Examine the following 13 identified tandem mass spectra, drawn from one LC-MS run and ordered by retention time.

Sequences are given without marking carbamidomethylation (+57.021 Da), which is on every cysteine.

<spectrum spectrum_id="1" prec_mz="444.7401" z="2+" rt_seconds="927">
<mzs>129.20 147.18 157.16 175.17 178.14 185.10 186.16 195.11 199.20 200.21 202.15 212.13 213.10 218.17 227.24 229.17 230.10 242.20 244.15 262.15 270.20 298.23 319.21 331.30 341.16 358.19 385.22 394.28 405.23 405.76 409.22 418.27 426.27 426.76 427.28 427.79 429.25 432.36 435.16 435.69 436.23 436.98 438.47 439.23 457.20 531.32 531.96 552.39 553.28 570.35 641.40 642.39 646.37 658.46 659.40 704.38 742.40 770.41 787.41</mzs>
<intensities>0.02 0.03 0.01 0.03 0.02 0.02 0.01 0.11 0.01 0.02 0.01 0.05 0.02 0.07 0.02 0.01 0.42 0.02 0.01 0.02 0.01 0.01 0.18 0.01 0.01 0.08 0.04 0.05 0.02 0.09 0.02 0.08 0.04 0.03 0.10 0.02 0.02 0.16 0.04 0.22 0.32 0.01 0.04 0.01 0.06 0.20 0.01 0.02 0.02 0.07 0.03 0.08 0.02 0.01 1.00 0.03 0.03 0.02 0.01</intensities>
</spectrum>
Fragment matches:
| m/z | ion |
|---|---|
| 147.18 | y1 +K |
| 262.15 | y2 +D |
| 319.21 | y3 +G |
| 432.36 | y4 +L |
| 531.32 | y5 +V |
| 659.40 | y6 +Q |
| 394.28 | y7++ +Q |
| 230.10 | b2 +TQ |
| 358.19 | b3 +Q |
| 457.20 | b4 +V |
| 570.35 | b5 +L |
| 742.40 | b7 +GD |
| 129.20 | y1-H2O |
| 641.40 | y6-H2O |
| 642.39 | y6-NH3 |
| 770.41 | y7-NH3 |
| 212.13 | b2-H2O |
| 552.39 | b5-H2O |
| 436.23 | precursor-H2O++ |
Candidates, best first:
  TQQVLGDK (prob. 0.99)

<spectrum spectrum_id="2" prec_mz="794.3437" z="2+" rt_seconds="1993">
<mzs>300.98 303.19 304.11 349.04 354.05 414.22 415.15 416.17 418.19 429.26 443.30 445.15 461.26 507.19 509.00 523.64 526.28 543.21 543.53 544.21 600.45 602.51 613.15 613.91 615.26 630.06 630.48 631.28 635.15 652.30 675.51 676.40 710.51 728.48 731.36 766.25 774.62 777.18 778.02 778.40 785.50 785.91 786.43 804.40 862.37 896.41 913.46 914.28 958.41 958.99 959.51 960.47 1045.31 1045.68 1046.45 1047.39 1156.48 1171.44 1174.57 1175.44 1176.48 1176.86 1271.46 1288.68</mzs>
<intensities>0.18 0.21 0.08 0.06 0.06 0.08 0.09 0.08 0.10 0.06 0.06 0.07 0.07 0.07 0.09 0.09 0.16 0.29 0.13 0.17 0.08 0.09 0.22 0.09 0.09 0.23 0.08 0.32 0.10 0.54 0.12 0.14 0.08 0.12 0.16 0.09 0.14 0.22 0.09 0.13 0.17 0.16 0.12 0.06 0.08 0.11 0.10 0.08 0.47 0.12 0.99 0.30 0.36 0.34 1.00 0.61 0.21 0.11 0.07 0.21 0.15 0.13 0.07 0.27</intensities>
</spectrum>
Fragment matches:
| m/z | ion |
|---|---|
| 303.19 | y2 +QR |
| 418.19 | y3 +D |
| 675.51 | y5 +EQ |
| 804.40 | y6 +E |
| 958.41 | y8 +PG |
| 1045.31 | y9 +S |
| 1174.57 | y10 +E |
| 300.98 | b3 +DGQ |
| 414.22 | b4 +L |
| 543.21 | b5 +E |
| 630.06 | b6 +S |
| 913.46 | b9 +PGE |
| 1156.48 | y10-H2O |
| 526.28 | b5-NH3 |
| 613.15 | b6-NH3 |
| 710.51 | b7-NH3 |
| 766.25 | b8-H2O |
| 896.41 | b9-NH3 |
| 785.50 | precursor-H2O++ |
Candidates, best first:
  DGQLESPGEEQDQR (prob. 0.99)

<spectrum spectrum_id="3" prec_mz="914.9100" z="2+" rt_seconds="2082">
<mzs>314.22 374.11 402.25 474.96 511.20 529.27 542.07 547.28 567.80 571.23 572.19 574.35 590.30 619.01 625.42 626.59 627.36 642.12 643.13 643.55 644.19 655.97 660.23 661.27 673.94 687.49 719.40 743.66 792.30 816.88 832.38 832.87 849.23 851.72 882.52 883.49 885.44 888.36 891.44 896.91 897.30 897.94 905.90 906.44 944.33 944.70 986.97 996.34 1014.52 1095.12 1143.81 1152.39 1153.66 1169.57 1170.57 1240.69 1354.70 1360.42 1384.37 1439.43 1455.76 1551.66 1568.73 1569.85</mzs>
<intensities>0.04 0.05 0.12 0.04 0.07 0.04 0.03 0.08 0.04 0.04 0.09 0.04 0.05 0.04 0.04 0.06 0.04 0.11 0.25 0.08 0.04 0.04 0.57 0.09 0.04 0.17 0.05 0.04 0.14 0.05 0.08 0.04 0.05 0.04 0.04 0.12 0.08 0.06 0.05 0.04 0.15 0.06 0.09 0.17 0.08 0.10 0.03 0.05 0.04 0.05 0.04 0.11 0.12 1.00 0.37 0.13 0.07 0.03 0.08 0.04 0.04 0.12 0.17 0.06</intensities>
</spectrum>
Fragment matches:
| m/z | ion |
|---|---|
| 374.11 | y3 +INK |
| 687.49 | y6 +NQA |
| 944.70 | y8 +EQ |
| 1169.57 | y10 +PQ |
| 1240.69 | y11 +A |
| 1354.70 | y12 +N |
| 792.30 | y15++ +GGN |
| 660.23 | b7 |
| 885.44 | b9 +PQ |
| 1014.52 | b10 +E |
| 1384.37 | b13 +QNQ |
| 1455.76 | b14 +A |
| 1568.73 | b15 +I |
| 571.23 | b6-H2O |
| 572.19 | b6-NH3 |
| 642.12 | b7-H2O |
| 643.13 | b7-NH3 |
| 996.34 | b10-H2O |
| 1551.66 | b15-NH3 |
| 905.90 | precursor-H2O++ |
| 661.27 | b7 M+1 |
| 1170.57 | y10 M+1 |
| 1569.85 | b15 M+1 |
Candidates, best first:
  DMGGNNAPQEQNQAINK (prob. 0.99)

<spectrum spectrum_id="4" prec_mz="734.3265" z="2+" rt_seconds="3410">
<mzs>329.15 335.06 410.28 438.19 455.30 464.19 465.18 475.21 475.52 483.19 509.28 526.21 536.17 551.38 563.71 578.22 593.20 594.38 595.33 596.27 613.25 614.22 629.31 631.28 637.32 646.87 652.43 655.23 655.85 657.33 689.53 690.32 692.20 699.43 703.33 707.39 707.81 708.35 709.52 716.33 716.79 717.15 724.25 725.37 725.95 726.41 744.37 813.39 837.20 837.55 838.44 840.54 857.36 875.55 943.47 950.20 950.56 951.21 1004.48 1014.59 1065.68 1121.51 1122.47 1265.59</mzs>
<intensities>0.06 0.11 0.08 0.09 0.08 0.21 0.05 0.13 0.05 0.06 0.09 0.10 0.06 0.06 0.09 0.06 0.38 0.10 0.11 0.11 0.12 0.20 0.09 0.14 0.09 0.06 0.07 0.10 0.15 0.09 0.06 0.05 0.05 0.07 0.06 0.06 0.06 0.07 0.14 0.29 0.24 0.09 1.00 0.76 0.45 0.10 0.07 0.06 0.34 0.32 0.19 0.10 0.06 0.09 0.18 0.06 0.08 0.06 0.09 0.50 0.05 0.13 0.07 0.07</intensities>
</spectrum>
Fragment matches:
| m/z | ion |
|---|---|
| 335.06 | y2 +CR |
| 464.19 | y3 +E |
| 593.20 | y4 +E |
| 724.25 | y5 +M |
| 837.20 | y6 +I |
| 950.56 | y7 +L |
| 1121.51 | y9 +GN |
| 655.23 | y11++ +ST |
| 631.28 | b7 |
| 744.37 | b8 +I |
| 875.55 | b9 +M |
| 1004.48 | b10 +E |
| 329.15 | b4-H2O |
| 613.25 | b7-H2O |
| 614.22 | b7-NH3 |
| 857.36 | b9-H2O |
| 716.33 | a8 |
| 1265.59 | a12 |
| 465.18 | y3 M+1 |
| 594.38 | y4 M+1 |
| 1122.47 | y9 M+1 |
Candidates, best first:
  ASSTGNLIMEECR (prob. 0.99)

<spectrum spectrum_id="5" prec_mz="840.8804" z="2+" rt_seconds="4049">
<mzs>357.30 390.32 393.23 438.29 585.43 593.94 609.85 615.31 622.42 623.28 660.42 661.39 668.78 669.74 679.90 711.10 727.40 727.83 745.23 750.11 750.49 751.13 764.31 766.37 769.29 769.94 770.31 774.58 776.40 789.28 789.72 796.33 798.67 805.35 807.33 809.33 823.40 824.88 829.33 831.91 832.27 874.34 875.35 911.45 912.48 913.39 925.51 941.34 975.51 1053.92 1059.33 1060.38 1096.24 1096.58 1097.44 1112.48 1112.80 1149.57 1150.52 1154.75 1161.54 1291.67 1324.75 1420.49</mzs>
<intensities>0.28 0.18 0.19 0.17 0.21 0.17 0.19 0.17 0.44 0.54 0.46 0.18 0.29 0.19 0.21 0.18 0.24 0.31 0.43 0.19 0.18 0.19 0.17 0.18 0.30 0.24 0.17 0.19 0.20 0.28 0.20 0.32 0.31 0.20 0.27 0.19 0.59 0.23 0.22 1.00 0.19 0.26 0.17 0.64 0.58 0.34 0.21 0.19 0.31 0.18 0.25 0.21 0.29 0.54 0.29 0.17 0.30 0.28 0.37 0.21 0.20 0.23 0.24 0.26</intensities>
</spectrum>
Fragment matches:
| m/z | ion |
|---|---|
| 393.23 | y3 +FAR |
| 622.42 | y5 +TQ |
| 750.49 | y6 +Q |
| 807.33 | y7 +G |
| 1096.58 | y9 +CE |
| 1324.75 | y11 +EV |
| 357.30 | b3 +DLQ |
| 585.43 | b5 +EV |
| 745.23 | b6 +C |
| 874.34 | b7 +E |
| 1059.33 | b9 +GQ |
| 727.40 | b6-H2O |
| 831.91 | precursor-H2O++ |
| 875.35 | b7 M+1 |
| 1060.38 | b9 M+1 |
| 1097.44 | y9 M+1 |
Candidates, best first:
  DLQEVCEGQTQFAR (prob. 0.99)

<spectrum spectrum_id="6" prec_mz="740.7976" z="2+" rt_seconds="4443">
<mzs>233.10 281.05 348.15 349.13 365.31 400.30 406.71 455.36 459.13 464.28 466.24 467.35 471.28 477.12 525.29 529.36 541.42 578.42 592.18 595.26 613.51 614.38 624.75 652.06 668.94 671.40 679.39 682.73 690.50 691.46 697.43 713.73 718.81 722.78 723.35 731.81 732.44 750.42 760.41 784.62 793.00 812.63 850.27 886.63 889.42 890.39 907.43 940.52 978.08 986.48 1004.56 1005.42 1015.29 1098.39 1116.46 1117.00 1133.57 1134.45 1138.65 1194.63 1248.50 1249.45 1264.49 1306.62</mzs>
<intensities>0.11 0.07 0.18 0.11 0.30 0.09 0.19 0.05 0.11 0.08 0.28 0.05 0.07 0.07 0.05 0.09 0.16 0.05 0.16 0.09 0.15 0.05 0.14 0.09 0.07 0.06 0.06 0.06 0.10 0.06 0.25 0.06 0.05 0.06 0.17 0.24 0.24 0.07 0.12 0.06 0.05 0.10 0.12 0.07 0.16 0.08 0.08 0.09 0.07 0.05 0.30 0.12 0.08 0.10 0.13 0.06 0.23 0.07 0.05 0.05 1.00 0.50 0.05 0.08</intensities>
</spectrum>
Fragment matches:
| m/z | ion |
|---|---|
| 365.31 | y3 +FAK |
| 466.24 | y4 +T |
| 613.51 | y5 +F |
| 760.41 | y6 +M(ox) |
| 889.42 | y7 +E |
| 1004.56 | y8 +D |
| 1133.57 | y9 +E |
| 1248.50 | y10 +D |
| 624.75 | y10++ |
| 690.50 | y11++ +M |
| 233.10 | b2 +TM |
| 348.15 | b3 +D |
| 477.12 | b4 +E |
| 592.18 | b5 +D |
| 1015.29 | b8 +EM(ox)F |
| 1116.46 | b9 +T |
| 595.26 | y5-H2O |
| 986.48 | y8-H2O |
| 459.13 | b4-H2O |
| 850.27 | b7-H2O |
| 1098.39 | b9-H2O |
| 1306.62 | a11 |
| 731.81 | precursor-H2O++ |
| 467.35 | y4 M+1 |
| 614.38 | y5 M+1 |
| 890.39 | y7 M+1 |
| 1005.42 | y8 M+1 |
| 1134.45 | y9 M+1 |
| 1249.45 | y10 M+1 |
Candidates, best first:
  TMDEDEM(ox)FTFAK (prob. 0.99)

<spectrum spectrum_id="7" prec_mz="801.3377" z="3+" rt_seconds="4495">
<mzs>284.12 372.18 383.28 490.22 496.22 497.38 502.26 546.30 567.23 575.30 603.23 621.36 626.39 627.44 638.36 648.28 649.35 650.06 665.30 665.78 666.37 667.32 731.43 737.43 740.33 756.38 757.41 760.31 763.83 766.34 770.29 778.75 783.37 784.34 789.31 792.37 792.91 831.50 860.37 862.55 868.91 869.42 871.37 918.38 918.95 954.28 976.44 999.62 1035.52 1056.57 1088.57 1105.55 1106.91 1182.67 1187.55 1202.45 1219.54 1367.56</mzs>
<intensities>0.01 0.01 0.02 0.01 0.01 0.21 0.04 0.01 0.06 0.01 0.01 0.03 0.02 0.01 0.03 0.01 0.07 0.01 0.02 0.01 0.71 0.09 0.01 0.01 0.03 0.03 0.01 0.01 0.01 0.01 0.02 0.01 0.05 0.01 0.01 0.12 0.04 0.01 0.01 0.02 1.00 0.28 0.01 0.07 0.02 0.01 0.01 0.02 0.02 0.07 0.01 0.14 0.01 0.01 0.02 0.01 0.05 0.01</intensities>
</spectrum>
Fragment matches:
| m/z | ion |
|---|---|
| 756.38 | y13++ |
| 868.91 | y15++ +PQ |
| 918.38 | y16++ +V |
| 1035.52 | y18++ +YA |
| 567.23 | b5 |
| 666.37 | b6 +V |
| 649.35 | b6-NH3 |
| 1105.55 | b20-H2O++ |
| 638.36 | a6 |
| 667.32 | b6 M+1 |
Candidates, best first:
  GFQYAVPQCSQGDCSNLDEAR (prob. 0.90)

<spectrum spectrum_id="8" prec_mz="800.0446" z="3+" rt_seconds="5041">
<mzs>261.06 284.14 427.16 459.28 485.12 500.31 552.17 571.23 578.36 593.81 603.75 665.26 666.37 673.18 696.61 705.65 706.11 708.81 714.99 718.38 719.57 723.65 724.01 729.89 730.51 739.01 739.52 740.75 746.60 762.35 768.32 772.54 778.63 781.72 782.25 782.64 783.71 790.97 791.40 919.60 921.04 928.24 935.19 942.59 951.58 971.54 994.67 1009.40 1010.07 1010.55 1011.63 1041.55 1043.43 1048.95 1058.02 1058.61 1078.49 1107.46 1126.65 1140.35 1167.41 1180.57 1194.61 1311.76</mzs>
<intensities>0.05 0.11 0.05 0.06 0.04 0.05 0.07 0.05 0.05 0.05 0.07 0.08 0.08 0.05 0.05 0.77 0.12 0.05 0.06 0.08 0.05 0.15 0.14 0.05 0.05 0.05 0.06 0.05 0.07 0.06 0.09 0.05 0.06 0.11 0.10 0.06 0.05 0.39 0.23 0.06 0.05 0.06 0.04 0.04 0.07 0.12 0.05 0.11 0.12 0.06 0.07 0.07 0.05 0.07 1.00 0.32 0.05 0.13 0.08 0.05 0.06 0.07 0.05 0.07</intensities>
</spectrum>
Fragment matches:
| m/z | ion |
|---|---|
| 261.06 | y2 +NK |
| 673.18 | y5 +CDH |
| 1043.43 | y9 |
| 1009.40 | y18++ |
| 1058.02 | y19++ +P |
| 705.65 | y19+++ |
| 1107.46 | y20++ +V |
| 284.14 | b3 +SPV |
| 1041.55 | b10 |
| 1126.65 | b21++ |
| 768.32 | y6-H2O |
Candidates, best first:
  SPVPPTYDAIEQGSAVICDHNK (prob. 0.90)

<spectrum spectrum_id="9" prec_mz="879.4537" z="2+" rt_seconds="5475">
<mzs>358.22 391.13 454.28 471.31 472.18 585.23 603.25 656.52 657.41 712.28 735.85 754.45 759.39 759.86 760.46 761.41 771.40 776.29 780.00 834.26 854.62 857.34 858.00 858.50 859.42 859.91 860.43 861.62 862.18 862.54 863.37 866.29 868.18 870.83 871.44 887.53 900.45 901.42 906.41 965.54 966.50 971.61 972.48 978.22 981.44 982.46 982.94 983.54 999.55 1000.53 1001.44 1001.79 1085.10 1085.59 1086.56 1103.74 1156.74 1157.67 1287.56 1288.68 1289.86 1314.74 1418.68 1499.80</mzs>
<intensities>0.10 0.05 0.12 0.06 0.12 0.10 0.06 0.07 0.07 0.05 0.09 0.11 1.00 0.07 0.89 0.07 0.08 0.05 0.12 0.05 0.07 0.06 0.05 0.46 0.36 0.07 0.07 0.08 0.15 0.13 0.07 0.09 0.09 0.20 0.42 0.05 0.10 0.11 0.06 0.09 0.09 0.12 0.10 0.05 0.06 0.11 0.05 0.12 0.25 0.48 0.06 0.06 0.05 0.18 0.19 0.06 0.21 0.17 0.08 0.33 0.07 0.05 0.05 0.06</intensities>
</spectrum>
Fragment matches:
| m/z | ion |
|---|---|
| 759.39 | y7 |
| 858.50 | y8 +V |
| 971.61 | y9 +I |
| 1085.59 | y10 +N |
| 1156.74 | y11 +A |
| 1287.56 | y12 +M |
| 471.31 | b5 |
| 900.45 | b9 |
| 999.55 | b10 +V |
| 358.22 | y3-NH3 |
| 454.28 | b5-NH3 |
| 585.23 | b6-NH3 |
| 981.44 | b10-H2O |
| 982.46 | b10-NH3 |
| 871.44 | precursor-NH3++ |
| 1157.67 | y11 M+1 |
Candidates, best first:
  ISGNVMANIVPSEADIK (prob. 0.90)

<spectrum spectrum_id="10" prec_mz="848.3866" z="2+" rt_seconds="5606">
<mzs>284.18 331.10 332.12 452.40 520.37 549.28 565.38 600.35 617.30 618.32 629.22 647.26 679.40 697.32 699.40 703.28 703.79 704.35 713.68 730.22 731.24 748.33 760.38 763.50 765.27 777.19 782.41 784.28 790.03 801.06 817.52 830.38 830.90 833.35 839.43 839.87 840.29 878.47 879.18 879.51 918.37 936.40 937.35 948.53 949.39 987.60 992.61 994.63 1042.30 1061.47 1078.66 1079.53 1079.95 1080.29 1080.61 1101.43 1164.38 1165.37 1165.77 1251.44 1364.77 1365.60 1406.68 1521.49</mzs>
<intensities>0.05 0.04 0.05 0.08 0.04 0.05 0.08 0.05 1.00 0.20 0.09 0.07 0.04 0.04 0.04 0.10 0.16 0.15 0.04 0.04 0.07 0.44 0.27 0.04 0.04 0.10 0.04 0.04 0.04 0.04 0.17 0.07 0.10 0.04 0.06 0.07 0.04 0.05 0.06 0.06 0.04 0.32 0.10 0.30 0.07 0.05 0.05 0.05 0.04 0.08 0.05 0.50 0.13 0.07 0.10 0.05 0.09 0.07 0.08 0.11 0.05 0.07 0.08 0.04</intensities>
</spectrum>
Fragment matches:
| m/z | ion |
|---|---|
| 520.37 | y5 |
| 617.30 | y6 +P |
| 748.33 | y7 +M |
| 879.51 | y8 +M |
| 936.40 | y9 +G |
| 1164.38 | y11 +DL |
| 1251.44 | y12 +S |
| 1364.77 | y13 +L |
| 332.12 | b3 +ALM(ox) |
| 647.26 | b6 +LSD |
| 760.38 | b7 +L |
| 817.52 | b8 +G |
| 948.53 | b9 +M |
| 1079.53 | b10 +M |
| 600.35 | y6-NH3 |
| 730.22 | y7-H2O |
| 731.24 | y7-NH3 |
| 918.37 | y9-H2O |
| 629.22 | b6-H2O |
| 1061.47 | b10-H2O |
| 839.43 | precursor-H2O++ |
| 618.32 | y6 M+1 |
| 937.35 | y9 M+1 |
| 949.39 | b9 M+1 |
| 1165.37 | y11 M+1 |
Candidates, best first:
  ALM(ox)LSDLGMMPSNDGK (prob. 0.99)

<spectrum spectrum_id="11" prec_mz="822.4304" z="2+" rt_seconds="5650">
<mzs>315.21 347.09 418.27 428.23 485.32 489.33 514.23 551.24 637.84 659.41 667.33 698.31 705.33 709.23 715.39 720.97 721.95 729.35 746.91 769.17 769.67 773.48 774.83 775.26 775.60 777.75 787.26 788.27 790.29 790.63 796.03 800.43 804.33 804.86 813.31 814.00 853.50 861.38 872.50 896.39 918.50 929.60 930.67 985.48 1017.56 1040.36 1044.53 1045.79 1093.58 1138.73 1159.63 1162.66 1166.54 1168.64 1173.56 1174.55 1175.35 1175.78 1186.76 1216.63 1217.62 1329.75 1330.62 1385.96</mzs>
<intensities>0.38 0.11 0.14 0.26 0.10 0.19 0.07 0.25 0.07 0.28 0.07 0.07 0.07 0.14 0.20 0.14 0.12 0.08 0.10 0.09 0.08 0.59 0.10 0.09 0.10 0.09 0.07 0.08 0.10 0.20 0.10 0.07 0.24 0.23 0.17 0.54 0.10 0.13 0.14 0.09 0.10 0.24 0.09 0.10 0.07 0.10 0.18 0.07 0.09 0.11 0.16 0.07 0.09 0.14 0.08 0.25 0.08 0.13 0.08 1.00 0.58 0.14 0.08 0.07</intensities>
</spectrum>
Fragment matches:
| m/z | ion |
|---|---|
| 418.27 | y4 |
| 489.33 | y5 +A |
| 659.41 | y7 +GL |
| 773.48 | y8 +N |
| 872.50 | y9 +V |
| 929.60 | y10 +G |
| 1044.53 | y11 +D |
| 1159.63 | y12 +D |
| 1216.63 | y13 +G |
| 1329.75 | y14 +I |
| 315.21 | b3 +SNL |
| 428.23 | b4 +I |
| 485.32 | b5 +G |
| 715.39 | b7 +DD |
| 985.48 | b10 +GVN |
| 698.31 | b7-NH3 |
| 853.50 | b9-H2O |
| 813.31 | precursor-H2O++ |
| 930.67 | y10 M+1 |
| 1217.62 | y13 M+1 |
| 1330.62 | y14 M+1 |
Candidates, best first:
  SNLIGDDGVNGLASALK (prob. 0.99)

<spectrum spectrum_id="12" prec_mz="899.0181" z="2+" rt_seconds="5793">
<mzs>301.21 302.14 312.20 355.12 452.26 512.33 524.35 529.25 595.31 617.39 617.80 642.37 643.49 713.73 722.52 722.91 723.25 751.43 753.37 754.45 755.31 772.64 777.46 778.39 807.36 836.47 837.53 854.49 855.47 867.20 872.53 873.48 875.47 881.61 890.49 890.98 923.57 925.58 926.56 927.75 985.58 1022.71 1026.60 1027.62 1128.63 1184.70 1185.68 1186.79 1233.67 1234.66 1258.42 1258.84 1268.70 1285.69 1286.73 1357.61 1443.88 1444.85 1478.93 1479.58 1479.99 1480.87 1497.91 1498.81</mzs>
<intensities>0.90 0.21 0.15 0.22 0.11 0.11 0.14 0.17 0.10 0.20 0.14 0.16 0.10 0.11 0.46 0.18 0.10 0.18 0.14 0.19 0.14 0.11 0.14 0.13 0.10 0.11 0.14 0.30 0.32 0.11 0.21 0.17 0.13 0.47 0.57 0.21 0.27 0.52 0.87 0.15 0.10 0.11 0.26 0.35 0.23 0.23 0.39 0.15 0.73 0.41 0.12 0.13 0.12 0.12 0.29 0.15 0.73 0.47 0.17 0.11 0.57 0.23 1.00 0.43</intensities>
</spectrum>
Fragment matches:
| m/z | ion |
|---|---|
| 301.21 | y3 +PGK |
| 529.25 | y5 +DI |
| 642.37 | y6 +I |
| 925.58 | y9 +PSV |
| 1026.60 | y10 +T |
| 1184.70 | y12 +GT |
| 1285.69 | y13 +T |
| 512.33 | b5 |
| 872.53 | b9 |
| 1268.70 | b13 |
| 595.31 | b6-H2O |
| 753.37 | b8-H2O |
| 854.49 | b9-H2O |
| 1478.93 | b15-H2O |
Candidates, best first:
  TILIATGTTPSVIDIPGK (prob. 0.90)

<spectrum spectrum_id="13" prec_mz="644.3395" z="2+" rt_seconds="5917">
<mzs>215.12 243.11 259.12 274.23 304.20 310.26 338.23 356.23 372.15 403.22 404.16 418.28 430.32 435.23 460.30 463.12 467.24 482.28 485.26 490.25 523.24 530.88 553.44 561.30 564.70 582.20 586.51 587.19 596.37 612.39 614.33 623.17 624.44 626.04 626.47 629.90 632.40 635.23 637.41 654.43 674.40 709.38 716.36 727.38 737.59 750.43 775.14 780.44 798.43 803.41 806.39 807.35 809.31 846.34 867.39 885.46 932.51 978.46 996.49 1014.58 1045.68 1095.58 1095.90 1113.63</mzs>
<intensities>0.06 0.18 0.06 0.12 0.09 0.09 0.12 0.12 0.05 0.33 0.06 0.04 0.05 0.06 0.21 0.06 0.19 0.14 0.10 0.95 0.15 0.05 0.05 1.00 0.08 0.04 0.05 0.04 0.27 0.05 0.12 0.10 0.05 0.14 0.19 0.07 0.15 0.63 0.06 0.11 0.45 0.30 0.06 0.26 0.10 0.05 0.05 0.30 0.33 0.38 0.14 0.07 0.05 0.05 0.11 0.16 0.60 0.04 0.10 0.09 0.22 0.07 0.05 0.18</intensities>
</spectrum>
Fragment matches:
| m/z | ion |
|---|---|
| 274.23 | y2 +VR |
| 403.22 | y3 +E |
| 490.25 | y4 +S |
| 561.30 | y5 +A |
| 674.40 | y6 +L |
| 803.41 | y7 +E |
| 932.51 | y8 +E |
| 1045.68 | y9 +I |
| 523.24 | y9++ |
| 243.11 | b2 +EL |
| 356.23 | b3 +I |
| 485.26 | b4 +E |
| 614.33 | b5 +E |
| 727.38 | b6 +L |
| 798.43 | b7 +A |
| 885.46 | b8 +S |
| 1014.58 | b9 +E |
| 1113.63 | b10 +V |
| 338.23 | b3-H2O |
| 467.24 | b4-H2O |
| 596.37 | b5-H2O |
| 709.38 | b6-H2O |
| 780.44 | b7-H2O |
| 867.39 | b8-H2O |
| 996.49 | b9-H2O |
| 1095.58 | b10-H2O |
| 215.12 | a2 |
| 635.23 | precursor-H2O++ |
| 404.16 | y3 M+1 |
Candidates, best first:
  ELIEELASEVR (prob. 0.99)

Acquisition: Sample organism: Prymnesium parvum. The sample: strain: 12B1; material: lyophilized cell pellet; extract: tryptic peptides (urea/SDS lysate). Proteolysis: trypsin. How were the spectra acquired? On Orbitrap Fusion, using CID. Fragment tolerance: 0.5 m/z.